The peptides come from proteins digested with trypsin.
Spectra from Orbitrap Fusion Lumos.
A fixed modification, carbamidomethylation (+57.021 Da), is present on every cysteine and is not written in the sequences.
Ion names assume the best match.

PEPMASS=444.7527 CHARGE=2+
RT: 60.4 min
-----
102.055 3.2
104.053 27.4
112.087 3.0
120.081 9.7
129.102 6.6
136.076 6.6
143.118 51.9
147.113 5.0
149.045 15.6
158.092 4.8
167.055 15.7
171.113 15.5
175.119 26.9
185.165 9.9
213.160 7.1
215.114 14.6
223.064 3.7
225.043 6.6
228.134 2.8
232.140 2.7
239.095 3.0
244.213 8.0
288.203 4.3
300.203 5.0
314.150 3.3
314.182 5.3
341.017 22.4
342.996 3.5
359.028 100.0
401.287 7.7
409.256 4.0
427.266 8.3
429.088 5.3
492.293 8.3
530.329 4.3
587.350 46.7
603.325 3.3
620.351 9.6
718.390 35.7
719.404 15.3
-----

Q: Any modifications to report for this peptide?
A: No reportable modification.

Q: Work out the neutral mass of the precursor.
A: It is 887.491 Da, since (m/z − 1.00728) × 2 gives that value.

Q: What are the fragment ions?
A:
mz,ion
175.119,y1
288.203,y2
401.287,y3
530.329,y4
587.350,y5
718.390,y6
171.113,b2
158.092,y1-17
143.118,a2
102.055,imm. E
104.053,imm. M
112.087,imm. R-17

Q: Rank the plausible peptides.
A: GLMGEIIR 99%

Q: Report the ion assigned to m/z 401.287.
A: m/z 401.287 is labelled y3, which refers to the last 3 residues (IIR), charge 1+.